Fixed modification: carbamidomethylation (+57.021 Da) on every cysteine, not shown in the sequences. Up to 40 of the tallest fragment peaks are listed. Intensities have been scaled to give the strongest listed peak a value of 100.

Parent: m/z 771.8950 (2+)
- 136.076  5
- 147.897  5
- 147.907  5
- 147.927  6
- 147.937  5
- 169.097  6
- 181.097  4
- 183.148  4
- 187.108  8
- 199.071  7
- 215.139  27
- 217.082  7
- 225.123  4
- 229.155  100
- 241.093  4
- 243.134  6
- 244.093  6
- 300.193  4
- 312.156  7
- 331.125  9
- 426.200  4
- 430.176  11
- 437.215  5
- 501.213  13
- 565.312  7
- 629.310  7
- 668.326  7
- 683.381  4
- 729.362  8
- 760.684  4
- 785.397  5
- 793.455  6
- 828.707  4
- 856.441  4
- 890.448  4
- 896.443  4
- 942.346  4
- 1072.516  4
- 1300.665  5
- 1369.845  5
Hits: {"EISENLKPM(+15.99)GQAPL": "90%"}
PTMs: oxidation on M9 | Formula: C66H111N17O23S | Share of listed intensity explained: 67% | Source protein: Probable succinyl-CoA:3-ketoacid coenzyme A transferase, mitochondrial (C05C10.3, Q09450) | Residues the ladder does not order: E1-I2, S3-K7, P8-Q11, P13-L14
Fragment matches: y2 = 229.16 | y3 = 300.19 | y7 = 729.36 | y12 = 1300.67 | b2 = 243.13 | y8-64 = 793.46 | b2-18 = 225.12 | b3-18 = 312.16 | b6-18 = 668.33 | a2 = 215.14 | int. AP = 169.10 | int. SE-18 = 199.07 | int. SE = 217.08 | int. EN = 244.09 | int. SEN = 331.13 | int. PM(+15.99)GQ = 430.18 | int. PM(+15.99)GQA = 501.21

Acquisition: The sample under study is from Caenorhabditis elegans. The protease here was chymotrypsin.